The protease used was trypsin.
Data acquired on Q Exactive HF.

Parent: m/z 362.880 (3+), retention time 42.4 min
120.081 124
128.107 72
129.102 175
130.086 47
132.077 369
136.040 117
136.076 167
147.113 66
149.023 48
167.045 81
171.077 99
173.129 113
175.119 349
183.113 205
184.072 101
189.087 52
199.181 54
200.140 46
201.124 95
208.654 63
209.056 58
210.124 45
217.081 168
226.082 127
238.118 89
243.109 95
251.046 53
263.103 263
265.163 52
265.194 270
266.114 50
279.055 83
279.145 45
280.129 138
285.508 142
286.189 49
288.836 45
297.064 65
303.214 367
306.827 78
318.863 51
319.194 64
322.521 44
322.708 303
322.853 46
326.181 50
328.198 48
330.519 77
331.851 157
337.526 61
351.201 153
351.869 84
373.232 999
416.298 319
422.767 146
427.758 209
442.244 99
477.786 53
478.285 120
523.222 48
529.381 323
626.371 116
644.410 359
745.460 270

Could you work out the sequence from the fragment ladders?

The precursor, m/z 362.880 with charge state 3+, has neutral mass 1085.618 Da.

For the y series, read from the C-terminus and start from water plus a proton (19.018):
y1 175.119: +156.101 = R
y2 303.214: +128.095 = K
y3 416.298: +113.084 = L/I
y4 529.381: +113.083 = L/I
y5 644.410: +115.029 = D
y6 745.460: +101.050 = T
Remaining mass between the last y ion and MH+: 341.17 = unidentified residues

Sequence with mass gaps: {341.17}TDLLKR. I and L are not distinguished.

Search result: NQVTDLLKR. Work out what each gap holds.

The gap of 341.17 is NQV, calculated 341.170.
Its calculated mass is 1085.619 Da, and the precursor gives 1085.618.

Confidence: 0.99
Identified fragments:
173.129,int. VT-CO
175.119,y1
183.113,int. VT-H2O
189.087,int. TD-CO
200.140,y3-NH3^2+
201.124,int. VT
208.654,y3^2+
217.081,int. TD
226.082,b2-NH3
243.109,b2
265.194,y4^2+
286.189,y2-NH3
303.214,y2
322.708,y5^2+
373.232,y6^2+
416.298,y3
422.767,y7^2+
477.786,y8-H2O^2+
478.285,y8-NH3^2+
529.381,y4
644.410,y5
745.460,y6